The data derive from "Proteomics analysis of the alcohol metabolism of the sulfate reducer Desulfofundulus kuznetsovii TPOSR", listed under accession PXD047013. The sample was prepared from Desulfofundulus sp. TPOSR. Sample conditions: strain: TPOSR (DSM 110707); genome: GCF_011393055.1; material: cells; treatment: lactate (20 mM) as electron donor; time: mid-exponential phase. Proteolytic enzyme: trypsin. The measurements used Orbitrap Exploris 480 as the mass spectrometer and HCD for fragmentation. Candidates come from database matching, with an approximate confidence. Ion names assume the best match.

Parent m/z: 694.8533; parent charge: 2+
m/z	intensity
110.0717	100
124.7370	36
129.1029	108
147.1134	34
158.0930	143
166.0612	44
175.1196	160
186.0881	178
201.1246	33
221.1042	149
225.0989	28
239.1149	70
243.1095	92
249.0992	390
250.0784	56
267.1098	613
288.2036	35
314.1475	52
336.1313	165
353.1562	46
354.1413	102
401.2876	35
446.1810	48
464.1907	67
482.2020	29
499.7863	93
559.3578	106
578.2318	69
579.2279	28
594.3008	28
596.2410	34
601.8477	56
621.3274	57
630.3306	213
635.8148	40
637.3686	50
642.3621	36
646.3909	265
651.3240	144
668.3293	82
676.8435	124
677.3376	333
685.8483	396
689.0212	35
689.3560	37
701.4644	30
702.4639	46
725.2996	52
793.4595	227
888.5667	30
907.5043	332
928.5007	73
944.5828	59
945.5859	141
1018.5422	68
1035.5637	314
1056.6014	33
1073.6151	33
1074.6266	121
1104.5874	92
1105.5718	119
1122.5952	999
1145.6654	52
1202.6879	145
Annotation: 110.0717 immonium H; 158.0930 y1-NH3; 175.1196 y1; 225.0989 HS internal; 239.1149 a2; 243.1095 QN internal; 249.0992 b2-H2O; 267.1098 b2; 288.2036 y2; 336.1313 b3-H2O; 353.1562 HSQ internal; 354.1413 b3; 401.2876 y3; 464.1907 b4-H2O; 482.2020 b4; 559.3578 y5; 578.2318 b5-H2O; 596.2410 b5; 621.3274 y11-H2O++; 630.3306 y11++; 646.3909 y6; 685.8483 precursor-H2O++; 725.2996 b6-H2O; 793.4595 y7; 907.5043 y8; 1018.5422 y9-NH3; 1035.5637 y9; 1104.5874 y10-H2O; 1105.5718 y10-NH3; 1122.5952 y10
Sequence: EHSQNFSGTLIR [0.99]
Modifications: none
Molecular formula: C59H93N19O20
Intensity explained: 68%
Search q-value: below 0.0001
Measured neutral mass: 1387.692 Da
Order taken from the database: G8-T9